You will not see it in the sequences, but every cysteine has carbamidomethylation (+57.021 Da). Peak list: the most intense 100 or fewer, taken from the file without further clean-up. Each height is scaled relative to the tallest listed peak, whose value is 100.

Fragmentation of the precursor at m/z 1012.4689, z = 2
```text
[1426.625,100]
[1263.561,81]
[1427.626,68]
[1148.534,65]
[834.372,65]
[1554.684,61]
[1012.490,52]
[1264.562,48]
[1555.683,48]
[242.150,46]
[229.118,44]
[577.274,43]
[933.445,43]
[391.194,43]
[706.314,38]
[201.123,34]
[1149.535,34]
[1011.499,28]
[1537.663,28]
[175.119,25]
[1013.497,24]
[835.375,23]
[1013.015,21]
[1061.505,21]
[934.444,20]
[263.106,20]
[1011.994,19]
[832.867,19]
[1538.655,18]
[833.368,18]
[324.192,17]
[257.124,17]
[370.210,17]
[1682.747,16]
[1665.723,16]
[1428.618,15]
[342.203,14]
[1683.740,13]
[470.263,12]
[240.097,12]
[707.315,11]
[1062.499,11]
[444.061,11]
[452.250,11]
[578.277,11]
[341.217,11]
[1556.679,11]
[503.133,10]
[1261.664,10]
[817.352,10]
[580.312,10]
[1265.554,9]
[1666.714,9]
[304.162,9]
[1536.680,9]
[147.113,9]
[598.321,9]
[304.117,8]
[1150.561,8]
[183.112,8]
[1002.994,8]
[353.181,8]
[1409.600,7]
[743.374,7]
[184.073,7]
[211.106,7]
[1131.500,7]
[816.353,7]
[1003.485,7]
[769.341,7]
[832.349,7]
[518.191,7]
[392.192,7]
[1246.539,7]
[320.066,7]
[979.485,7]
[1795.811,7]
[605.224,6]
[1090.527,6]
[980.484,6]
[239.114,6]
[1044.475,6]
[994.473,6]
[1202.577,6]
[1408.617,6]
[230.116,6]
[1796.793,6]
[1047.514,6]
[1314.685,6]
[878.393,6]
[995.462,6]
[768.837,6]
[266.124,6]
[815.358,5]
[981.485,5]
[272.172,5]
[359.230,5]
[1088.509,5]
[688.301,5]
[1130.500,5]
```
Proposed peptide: EVLQQYDSQVQEWSER
Reliability: high, 99%
Close rivals: none
PTMs: none; Monoisotopic mass: 2022.9283 Da; Mass error: -2.5 ppm; Matched intensity: 77%; Backbone bonds with an ion: 14 of 15; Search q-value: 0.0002; Protein match: Uncharacterized protein (pdam_00001018, A0A3M6T619); Position in protein: 2260-2275; Residues the ladder does not order: E1-V2
Annotation:
175.12,y1
201.12,a2
211.11,b2-H2O
229.12,b2
242.15,int LQ
257.12,int QQ
304.16,y2
324.19,b3-H2O
341.22,int VLQ
342.20,b3
370.21,int LQQ
391.19,y3
452.25,b4-H2O
470.26,b4
577.27,y4
578.28,y4 13C
580.31,b5-H2O
598.32,b5
688.30,y5-H2O
706.31,y5
707.32,y5 13C
743.37,b6-H2O
768.84,y12-H2O++
769.34,y12-H2O++ 13C
817.35,y6-NH3
832.87,y13-H2O++
833.37,y13-H2O++ 13C
834.37,y6
835.38,y6 13C
933.45,y7
934.44,y7 13C
1044.48,y8-NH3
1061.51,y8
1062.50,y8 13C
1131.50,y9-NH3
1148.53,y9
1149.54,y9 13C
1246.54,y10-NH3
1263.56,y10
1264.56,y10 13C
1265.55,y10 13C2
1408.62,y11-H2O
1409.60,y11-NH3
1426.63,y11
1427.63,y11 13C
1428.62,y11 13C2
1536.68,y12-H2O
1537.66,y12-NH3
1538.66,y12-NH3 13C
1554.68,y12
1555.68,y12 13C
1556.68,y12 13C2
1665.72,y13-NH3
1666.71,y13-NH3 13C
1682.75,y13
1683.74,y13 13C
1795.81,y14

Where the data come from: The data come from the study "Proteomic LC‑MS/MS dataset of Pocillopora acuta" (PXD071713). The sample analysed here came from Pocillopora acuta. Recorded for this sample: material: whole larvae (pool of 10); time: stage 4 settler. The enzyme used for digestion was trypsin. Note that the data were acquired on Q Exactive HF with HCD fragmentation.